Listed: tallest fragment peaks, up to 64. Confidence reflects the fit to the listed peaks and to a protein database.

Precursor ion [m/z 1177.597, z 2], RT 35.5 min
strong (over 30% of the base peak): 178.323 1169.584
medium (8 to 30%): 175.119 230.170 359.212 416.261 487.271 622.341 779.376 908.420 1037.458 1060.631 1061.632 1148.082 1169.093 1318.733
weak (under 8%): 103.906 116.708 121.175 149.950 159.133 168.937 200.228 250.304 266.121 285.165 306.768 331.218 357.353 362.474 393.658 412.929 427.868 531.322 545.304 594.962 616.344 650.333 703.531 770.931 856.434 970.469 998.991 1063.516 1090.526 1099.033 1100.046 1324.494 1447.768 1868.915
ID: (tmt)-EQYEEEQESK(tmt)AELQR
Confidence in the match: near certain
Also possible: n/a
Mods: a TMT 6/10/11-plex tag on the N-terminus and a TMT 6/10/11-plex tag on K10
Elemental formula: C94[13C]8H162N24[15N]2O37
Explained intensity: 46%
Bond coverage: 11 of 14
Protein: Myosin-2 (Myh2, G3UW82)
Measured neutral mass: 2353.179 Da
What each peak is: y1 at 175.119, whole tag at 230.170, y2-H2O at 285.165, a1 at 331.218, b1 at 359.212, y3 at 416.261, b2 at 487.271, y4 at 545.304, y5 at 616.344, a3 at 622.341, b3 at 650.333, b4 at 779.376, b5 at 908.420, b6 at 1037.458, y7 at 1060.631, y7 iso1 at 1061.632, precursor-NH3(2+) at 1169.093, precursor-NH3(2+) iso1 at 1169.584

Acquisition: The sample under study is from Mus musculus. Experimental condition: strain: C57BL/6J; material: quadriceps muscle; extract: TiO2 phosphopeptide enrichment (acetyl-lysine flow-through); sex: female; mixed groups: young, aged, aged + Corylin, pooled reference. For digestion, trypsin was used. The mass spectrometer was Orbitrap Fusion Lumos.